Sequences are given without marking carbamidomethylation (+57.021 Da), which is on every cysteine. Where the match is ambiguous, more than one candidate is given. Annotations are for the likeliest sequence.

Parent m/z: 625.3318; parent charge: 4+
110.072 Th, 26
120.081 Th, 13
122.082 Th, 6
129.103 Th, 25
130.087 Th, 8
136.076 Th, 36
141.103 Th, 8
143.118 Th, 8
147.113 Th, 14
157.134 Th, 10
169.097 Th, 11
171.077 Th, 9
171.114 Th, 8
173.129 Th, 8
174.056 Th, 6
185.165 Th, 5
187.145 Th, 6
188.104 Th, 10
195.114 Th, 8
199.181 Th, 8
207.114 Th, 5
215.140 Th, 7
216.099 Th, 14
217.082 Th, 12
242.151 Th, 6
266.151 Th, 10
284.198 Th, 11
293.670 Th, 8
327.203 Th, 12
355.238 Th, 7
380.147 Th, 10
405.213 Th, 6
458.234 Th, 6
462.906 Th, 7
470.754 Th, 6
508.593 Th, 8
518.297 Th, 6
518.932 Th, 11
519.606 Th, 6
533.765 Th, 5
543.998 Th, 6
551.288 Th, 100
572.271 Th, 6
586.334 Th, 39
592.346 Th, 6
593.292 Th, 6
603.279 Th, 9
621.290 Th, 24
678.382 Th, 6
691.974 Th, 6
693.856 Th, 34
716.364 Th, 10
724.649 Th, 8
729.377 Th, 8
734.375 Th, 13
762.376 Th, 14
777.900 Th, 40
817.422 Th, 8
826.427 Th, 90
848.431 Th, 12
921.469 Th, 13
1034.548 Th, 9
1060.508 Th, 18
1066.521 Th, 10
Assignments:
y1	147.113
y5	586.334
y5^2	293.670
y7	848.431
y9	1060.508
y12^2	693.856
y12^3	462.906
y13^2	729.377
y14^2	777.900
y14^3	518.932
y15^2	826.427
y15^3	551.288
b2	217.082
b3	380.147
b6	621.290
b7	734.375
y1-18	129.103
y1-17	130.087
b6-18	603.279
b7-18	716.364
b16-17^2	817.422
a6	593.292
PA-28 internal	141.103
GL-28 internal	143.118
PA internal	169.097
GL internal	171.114
PP internal	195.114
AGL internal	242.151
PPA internal	266.151
GLI internal	284.198
PTK internal	327.203
YAGL internal	405.213
PPAPTK internal	592.346
imm. F	120.081
imm. Y	136.076
Top candidate: TDYAGLIIPPAPTKPDFDGPREK (prob. 0.99)
Modifications: none
Theoretical neutral mass: 2497.2853 Da
Precursor error: +5.1 ppm
Backbone bonds with an ion: 12 of 22
Species: Homo sapiens
Measured neutral mass: 2497.298 Da
Further peaks fit a co-eluting peptide: NTLNEALEFAK [z=2] - b2 216.099, b5 572.271, y6 678.382, y8 921.469, y9 1034.548

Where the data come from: The biological material was derived from Homo sapiens. Recorded for this sample: method: Q Exactive, LC-MS/MS. Dissociation method: HCD.